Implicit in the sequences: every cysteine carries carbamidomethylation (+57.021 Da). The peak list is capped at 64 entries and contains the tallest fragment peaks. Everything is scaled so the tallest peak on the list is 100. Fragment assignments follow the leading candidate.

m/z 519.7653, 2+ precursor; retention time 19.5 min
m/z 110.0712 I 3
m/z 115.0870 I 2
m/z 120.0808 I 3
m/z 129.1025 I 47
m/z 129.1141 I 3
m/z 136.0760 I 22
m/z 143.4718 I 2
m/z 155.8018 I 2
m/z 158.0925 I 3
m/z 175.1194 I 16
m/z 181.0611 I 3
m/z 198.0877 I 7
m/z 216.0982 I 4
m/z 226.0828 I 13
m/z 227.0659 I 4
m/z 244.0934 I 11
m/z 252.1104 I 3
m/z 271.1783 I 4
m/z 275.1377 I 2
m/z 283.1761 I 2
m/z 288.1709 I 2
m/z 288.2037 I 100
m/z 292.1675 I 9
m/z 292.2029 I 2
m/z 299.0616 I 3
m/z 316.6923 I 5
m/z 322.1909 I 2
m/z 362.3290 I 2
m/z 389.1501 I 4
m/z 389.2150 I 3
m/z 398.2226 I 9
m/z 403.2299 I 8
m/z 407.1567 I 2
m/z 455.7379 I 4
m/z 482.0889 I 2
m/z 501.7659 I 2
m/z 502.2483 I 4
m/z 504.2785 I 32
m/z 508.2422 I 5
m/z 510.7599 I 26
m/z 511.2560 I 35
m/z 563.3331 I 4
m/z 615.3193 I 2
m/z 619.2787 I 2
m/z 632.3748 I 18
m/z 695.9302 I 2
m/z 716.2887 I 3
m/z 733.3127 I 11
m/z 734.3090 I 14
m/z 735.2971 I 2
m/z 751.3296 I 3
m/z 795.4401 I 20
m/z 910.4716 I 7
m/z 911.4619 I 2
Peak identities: y1 (175.1194), y2 (288.2037), y3 (403.2299), y4 (504.2785), y5 (632.3748), y5++ (316.6923), y6 (795.4401), y6++ (398.2226), y7 (910.4716), y7++ (455.7379), b2 (244.0934), b3 (407.1567), b6 (751.3296), y1-NH3 (158.0925), y2-NH3 (271.1783), y6-H2O++ (389.2150), b2-H2O (226.0828), b2-NH3 (227.0659), b3-H2O (389.1501), b5-NH3 (619.2787), b6-H2O (733.3127), a2 (216.0982), parent-H2O++ (510.7599), parent-NH3++ (511.2560), int YK (292.1675), int DYKT (508.2422), immonium R (129.1141), immonium Y (136.0760)
Candidates:
1. QDYKTDLR (99%)
Elemental formula: C44H71N13O16; Precursor error: +1.8 ppm; Bonds covered: 7 of 7; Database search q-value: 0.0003; Measured neutral mass: 1037.516 Da; Order not shown by the fragments: none

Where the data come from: The sample: organism: Plasmodium falciparum; strain: NF54; extract: streptavidin pull-down of biotinylated proteins; method: nanoLC-MS/MS Orbitrap Exploris 480 DDA positive mode. Proteins were digested with trypsin. Fragmentation used: HCD.